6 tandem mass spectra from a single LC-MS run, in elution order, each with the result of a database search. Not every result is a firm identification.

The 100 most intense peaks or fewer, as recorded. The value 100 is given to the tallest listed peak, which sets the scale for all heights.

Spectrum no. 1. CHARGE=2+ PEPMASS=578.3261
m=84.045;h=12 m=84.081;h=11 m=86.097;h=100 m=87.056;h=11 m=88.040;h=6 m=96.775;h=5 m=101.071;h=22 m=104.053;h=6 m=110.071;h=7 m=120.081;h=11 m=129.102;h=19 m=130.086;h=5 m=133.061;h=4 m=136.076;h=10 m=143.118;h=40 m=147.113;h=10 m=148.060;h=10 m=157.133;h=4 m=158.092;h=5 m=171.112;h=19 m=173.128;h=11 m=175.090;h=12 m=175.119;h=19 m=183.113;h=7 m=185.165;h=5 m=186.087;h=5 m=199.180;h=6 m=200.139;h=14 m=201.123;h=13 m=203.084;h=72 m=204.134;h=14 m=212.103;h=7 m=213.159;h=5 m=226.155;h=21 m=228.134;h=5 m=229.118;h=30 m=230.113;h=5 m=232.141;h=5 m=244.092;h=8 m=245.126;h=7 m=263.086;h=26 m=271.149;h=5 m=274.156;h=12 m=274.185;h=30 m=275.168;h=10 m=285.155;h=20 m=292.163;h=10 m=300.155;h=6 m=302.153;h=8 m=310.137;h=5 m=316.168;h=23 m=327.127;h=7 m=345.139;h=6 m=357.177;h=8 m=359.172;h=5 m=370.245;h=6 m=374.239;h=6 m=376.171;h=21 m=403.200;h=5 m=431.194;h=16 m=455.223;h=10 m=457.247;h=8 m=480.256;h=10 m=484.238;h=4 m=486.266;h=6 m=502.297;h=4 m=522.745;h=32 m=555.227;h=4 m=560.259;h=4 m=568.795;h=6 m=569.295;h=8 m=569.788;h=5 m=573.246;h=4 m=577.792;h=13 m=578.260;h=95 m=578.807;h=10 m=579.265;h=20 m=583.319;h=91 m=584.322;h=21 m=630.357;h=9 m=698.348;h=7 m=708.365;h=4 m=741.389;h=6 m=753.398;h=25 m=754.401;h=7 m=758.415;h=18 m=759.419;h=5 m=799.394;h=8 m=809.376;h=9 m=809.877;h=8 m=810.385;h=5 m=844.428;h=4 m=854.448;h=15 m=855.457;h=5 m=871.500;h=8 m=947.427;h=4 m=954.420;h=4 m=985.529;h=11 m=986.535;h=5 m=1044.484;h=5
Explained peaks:
147.11,y1
204.13,y2
275.17,y3
374.24,y4
502.30,y5
630.36,y6
758.42,y7
871.50,y8
171.11,b2
285.16,b3
129.10,y1-H2O
130.09,y1-NH3
741.39,y7-NH3
143.12,a2
228.13,internal VAG
84.05,imm(Q-NH3)
84.08,imm(K-NH3)
86.10,imm(L/I)
87.06,imm(N)
101.07,imm(Q)
759.42,y7 13C
Proposed sequence: VANIQQQVAGK (confident)
Modified residues: none; Molecular formula: C49H86N16O16; Calculated mass: 1154.6408 Da; Share of listed intensity explained: 26%; Backbone bonds with an ion: 9 of 10; Measured neutral mass: 1154.638 Da; Cleavage: one end was not made by the enzyme; Order not fixed by the main ion series: V1-A2

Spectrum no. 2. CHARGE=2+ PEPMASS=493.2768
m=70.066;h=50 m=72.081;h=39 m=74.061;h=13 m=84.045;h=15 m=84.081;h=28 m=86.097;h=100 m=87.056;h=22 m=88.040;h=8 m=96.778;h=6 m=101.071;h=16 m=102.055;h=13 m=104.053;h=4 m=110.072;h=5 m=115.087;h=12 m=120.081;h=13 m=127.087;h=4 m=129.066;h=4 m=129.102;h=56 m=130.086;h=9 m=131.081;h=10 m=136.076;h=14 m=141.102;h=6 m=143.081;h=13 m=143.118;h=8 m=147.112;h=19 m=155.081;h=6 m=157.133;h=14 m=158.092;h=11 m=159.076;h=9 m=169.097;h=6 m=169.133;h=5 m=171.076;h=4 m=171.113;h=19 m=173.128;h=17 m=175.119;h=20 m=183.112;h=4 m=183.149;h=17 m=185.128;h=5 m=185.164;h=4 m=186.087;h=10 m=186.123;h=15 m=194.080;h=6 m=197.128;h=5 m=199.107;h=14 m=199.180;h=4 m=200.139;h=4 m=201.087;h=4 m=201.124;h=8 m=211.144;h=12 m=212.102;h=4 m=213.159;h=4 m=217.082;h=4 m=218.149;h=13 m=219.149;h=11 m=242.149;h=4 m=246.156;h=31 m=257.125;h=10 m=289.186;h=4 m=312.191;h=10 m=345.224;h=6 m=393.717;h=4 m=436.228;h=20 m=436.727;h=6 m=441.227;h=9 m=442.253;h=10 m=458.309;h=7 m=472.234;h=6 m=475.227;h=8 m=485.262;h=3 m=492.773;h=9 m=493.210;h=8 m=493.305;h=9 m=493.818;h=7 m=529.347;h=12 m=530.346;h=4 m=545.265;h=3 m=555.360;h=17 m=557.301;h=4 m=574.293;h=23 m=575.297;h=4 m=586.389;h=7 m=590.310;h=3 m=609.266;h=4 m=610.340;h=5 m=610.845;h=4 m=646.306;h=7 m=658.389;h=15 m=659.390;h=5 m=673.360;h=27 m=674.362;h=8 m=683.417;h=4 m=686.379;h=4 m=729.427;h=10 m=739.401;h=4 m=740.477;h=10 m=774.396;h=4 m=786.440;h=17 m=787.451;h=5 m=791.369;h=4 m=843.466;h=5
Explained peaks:
175.12,y1
246.16,y2
345.22,y3
458.31,y4
529.35,y5
658.39,y6
729.43,y7
843.47,y8
143.08,b2
257.13,b3
158.09,y1-NH3
115.09,a2
72.08,imm(V)
84.05,imm(E-H2O)
86.10,imm(L/I)
87.06,imm(N)
102.06,imm(E)
530.35,y5 13C
659.39,y6 13C
Proposed sequence: AANAEAIVAR (confident)
Modified residues: none; Molecular formula: C41H72N14O14; Calculated mass: 984.5352 Da; Share of listed intensity explained: 31%; Backbone bonds with an ion: 8 of 9; Measured neutral mass: 984.539 Da; Cleavage: one end was not made by the enzyme; Order not fixed by the main ion series: none

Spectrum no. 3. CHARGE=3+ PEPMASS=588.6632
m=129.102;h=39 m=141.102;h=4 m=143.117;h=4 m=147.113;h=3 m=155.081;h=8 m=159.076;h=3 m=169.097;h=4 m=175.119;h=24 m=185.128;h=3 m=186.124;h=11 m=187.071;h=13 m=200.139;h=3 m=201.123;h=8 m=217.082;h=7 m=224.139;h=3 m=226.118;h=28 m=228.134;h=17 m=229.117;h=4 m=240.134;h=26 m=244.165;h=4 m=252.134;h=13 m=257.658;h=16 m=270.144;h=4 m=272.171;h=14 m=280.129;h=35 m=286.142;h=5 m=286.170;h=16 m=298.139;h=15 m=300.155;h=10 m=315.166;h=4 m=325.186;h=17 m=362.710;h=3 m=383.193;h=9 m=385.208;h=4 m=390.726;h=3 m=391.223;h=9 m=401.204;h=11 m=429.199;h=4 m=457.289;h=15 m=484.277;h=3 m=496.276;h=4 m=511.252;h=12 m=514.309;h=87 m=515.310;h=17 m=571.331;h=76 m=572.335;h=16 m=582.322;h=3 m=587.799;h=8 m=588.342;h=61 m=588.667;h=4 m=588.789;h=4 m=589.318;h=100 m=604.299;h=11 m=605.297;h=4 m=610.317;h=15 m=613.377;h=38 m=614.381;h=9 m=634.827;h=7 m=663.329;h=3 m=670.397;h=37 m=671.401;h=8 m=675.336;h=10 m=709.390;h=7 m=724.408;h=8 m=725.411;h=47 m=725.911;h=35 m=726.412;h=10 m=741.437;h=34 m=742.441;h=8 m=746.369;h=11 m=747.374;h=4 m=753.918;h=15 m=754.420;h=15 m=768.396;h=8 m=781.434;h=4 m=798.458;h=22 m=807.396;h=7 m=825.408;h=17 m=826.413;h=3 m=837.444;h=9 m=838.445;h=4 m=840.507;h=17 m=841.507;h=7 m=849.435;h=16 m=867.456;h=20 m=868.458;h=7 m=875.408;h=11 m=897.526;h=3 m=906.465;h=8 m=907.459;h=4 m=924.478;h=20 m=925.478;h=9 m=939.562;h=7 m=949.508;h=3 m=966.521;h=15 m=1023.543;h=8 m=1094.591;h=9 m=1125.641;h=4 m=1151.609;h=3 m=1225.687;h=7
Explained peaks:
175.12,y1
457.29,y4
514.31,y5
257.66,y5++
613.38,y6
741.44,y7
840.51,y8
1125.64,y11
725.41,y14++
187.07,b1
315.17,b2
825.41,b7
924.48,b8
1023.54,b9
1151.61,b10
724.41,y7-NH3
362.71,y7-NH3++
298.14,b2-NH3
807.40,b7-H2O
906.47,b8-H2O
159.08,a1
588.67,prec+++
286.14,internal VGE
325.19,internal PQV
385.21,internal VGEV
511.25,internal PQVGE
610.32,internal PQVGEV
515.31,y5 13C
614.38,y6 13C
725.91,y14++ 13C
726.41,y14++ 13C2
742.44,y7 13C
826.41,b7 13C
841.51,y8 13C
925.48,b8 13C
Proposed sequence: [+57.0215]-EKPQVGEVVQVGPGKR (possible); alternatively EK[+57.0215]PQVGEVVQVGPGKR (unlikely); alternatively E[+57.0215]KPQVGEVVQVGPGKR (unlikely)
Measured neutral mass: 1762.968 Da

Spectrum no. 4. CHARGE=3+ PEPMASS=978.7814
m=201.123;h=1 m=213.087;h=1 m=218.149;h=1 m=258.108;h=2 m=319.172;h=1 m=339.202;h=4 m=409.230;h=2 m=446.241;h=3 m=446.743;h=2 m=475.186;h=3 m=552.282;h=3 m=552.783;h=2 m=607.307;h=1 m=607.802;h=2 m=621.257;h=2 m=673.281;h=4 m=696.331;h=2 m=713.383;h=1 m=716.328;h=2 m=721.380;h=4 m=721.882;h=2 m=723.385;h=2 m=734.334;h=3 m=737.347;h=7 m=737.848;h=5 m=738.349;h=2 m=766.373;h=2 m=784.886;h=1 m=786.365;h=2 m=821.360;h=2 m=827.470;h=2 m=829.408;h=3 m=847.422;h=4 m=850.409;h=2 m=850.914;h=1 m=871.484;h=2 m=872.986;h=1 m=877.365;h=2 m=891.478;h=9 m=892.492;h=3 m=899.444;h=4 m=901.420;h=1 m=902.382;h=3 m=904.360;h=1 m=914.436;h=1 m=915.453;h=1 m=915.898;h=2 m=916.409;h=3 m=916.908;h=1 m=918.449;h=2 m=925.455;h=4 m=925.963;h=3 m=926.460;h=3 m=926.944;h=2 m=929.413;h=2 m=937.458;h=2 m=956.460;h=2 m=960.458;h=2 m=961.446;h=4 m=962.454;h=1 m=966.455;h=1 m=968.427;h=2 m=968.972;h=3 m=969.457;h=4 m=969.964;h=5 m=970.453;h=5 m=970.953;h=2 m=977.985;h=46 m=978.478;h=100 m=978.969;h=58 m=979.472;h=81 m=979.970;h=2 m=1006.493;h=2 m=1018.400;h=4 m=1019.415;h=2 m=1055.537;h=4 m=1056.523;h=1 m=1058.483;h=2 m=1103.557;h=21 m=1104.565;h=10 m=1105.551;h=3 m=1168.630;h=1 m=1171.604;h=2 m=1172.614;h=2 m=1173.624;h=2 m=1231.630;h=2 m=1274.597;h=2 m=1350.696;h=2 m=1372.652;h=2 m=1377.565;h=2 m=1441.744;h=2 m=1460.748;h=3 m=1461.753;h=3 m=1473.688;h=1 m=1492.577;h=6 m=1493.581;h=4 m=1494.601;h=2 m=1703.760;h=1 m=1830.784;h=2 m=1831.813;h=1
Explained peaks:
409.23,y3
723.39,y7
891.48,y9
446.24,y9++
1006.49,y10
1103.56,y11
552.28,y11++
1231.63,y12
1441.74,y14
721.38,y14++
904.36,b8
1018.40,b9
1377.57,b12
1492.58,b13
1830.78,b16
915.90,b16++
607.31,y12-H2O++
607.80,y12-NH3++
901.42,y17-NH3++
339.20,internal PLQ
446.74,y9++ 13C
552.78,y11++ 13C
721.88,y14++ 13C
1104.57,y11 13C
1493.58,b13 13C
Proposed sequence: C[+57.0215]C[+57.0215]DKPATANPDFDPLQPDPATAAAPHR selected as M+1 (probable)
Modified residues: carbamidomethylation on C1 and carbamidomethylation on C2; Molecular formula: C124H189N37O42S2; Calculated mass: 2932.3232 Da; Share of listed intensity explained: 17%; Backbone bonds with an ion: 10 of 26; Measured neutral mass: 2933.322 Da (M+1 peak); Order not fixed by the main ion series: C1-A8, P10-F12, P14-L15, P19-A20, T21-A24, P25-R27

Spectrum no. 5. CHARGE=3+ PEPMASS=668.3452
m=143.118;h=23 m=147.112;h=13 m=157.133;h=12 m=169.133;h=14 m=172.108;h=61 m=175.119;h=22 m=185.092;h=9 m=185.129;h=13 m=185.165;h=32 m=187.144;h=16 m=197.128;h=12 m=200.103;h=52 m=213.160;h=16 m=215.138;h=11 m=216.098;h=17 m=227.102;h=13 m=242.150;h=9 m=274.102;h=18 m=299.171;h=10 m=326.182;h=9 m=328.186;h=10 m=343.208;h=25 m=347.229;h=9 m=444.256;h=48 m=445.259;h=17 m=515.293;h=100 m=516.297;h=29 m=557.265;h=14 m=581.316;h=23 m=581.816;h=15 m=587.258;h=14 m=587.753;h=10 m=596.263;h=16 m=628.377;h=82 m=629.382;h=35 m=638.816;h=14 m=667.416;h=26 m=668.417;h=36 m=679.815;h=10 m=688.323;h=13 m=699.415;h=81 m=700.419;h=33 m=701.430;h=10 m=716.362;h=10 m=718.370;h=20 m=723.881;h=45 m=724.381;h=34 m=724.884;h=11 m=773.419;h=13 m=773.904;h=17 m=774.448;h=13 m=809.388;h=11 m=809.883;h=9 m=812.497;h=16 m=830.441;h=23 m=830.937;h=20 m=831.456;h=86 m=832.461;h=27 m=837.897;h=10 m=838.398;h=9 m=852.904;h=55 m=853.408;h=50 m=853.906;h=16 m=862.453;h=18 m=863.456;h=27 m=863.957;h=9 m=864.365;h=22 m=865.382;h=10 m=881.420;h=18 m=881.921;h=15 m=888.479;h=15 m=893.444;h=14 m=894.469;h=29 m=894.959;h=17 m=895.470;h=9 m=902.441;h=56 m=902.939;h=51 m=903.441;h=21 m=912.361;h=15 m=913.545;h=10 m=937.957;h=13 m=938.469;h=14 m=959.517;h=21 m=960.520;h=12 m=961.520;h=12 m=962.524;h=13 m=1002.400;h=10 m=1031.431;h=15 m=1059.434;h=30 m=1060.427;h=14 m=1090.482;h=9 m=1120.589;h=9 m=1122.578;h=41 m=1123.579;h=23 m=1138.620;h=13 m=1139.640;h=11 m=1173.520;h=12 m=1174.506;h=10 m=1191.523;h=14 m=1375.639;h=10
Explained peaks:
175.12,y1
343.21,y3
172.11,y3++
444.26,y4
515.29,y5
628.38,y6
699.42,y7
812.50,y8
913.55,y9
1139.64,y11
723.88,y14++
773.42,y15++
830.44,y16++
894.47,y17++
216.10,b2
557.27,b5
1090.48,b10
1191.52,b11
1375.64,b13
326.18,y3-NH3
1173.52,b11-H2O
1174.51,b11-NH3
445.26,y4 13C
516.30,y5 13C
629.38,y6 13C
700.42,y7 13C
724.38,y14++ 13C
724.88,y14++ 13C2
830.94,y16++ 13C
Proposed sequence: TNQNVGLDPETLALATPAR with a sodium ion in place of a proton (+21.982 Da); the site is not settled (probable)
Measured neutral mass: 2002.014 Da

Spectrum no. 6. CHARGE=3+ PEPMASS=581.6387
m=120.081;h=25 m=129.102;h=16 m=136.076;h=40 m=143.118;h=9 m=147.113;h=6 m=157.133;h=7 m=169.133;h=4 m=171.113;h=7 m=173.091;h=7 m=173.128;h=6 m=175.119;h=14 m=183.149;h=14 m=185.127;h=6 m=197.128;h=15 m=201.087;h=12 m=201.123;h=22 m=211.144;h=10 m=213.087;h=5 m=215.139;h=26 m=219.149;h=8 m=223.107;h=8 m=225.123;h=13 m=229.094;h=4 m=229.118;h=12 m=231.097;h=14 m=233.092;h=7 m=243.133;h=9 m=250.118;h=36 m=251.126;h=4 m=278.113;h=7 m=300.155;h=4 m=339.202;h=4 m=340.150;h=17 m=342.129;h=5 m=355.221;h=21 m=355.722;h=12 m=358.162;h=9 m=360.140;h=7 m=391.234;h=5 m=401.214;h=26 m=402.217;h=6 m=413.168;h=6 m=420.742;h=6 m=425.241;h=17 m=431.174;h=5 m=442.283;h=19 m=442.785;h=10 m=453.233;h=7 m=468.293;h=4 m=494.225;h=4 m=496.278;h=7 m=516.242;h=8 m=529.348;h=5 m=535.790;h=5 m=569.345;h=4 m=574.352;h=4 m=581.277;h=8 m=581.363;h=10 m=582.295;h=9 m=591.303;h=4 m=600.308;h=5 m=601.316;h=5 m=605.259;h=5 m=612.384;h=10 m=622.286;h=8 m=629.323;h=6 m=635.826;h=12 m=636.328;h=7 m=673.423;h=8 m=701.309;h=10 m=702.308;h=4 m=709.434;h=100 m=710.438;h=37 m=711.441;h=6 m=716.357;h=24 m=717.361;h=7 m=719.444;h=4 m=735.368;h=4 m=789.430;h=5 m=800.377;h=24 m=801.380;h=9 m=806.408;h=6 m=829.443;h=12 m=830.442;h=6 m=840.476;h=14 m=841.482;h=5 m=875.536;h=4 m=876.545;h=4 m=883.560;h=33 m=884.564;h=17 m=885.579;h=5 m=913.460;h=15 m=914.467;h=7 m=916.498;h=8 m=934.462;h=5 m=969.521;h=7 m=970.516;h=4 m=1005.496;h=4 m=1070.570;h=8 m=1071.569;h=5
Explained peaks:
175.12,y1
401.21,y3
516.24,y4
629.32,y5
716.36,y6
829.44,y7
701.31,b7
800.38,b8
913.46,b9
413.17,b4-NH3
402.22,y3 13C
702.31,b7 13C
717.36,y6 13C
801.38,b8 13C
830.44,y7 13C
914.47,b9 13C
Proposed sequence: KGDEAEAVILSIDPER selected as M+1 (confident)
Modified residues: none; Molecular formula: C74H124N20O28; Calculated mass: 1740.8894 Da; Share of listed intensity explained: 17%; Backbone bonds with an ion: 8 of 15; Measured neutral mass: 1741.894 Da (M+1 peak); Order not fixed by the main ion series: K1-A7, P14-E15

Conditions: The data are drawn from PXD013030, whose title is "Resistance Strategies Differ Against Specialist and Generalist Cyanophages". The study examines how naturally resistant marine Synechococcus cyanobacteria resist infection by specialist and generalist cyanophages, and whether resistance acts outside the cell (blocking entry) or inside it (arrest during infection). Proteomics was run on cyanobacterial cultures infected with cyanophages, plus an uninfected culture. Sample conditions: organism: Synechococcus; treatment: cyanophage infection. Digested with trypsin. The fragmentation method was HCD, and the measurements were made on Q Exactive.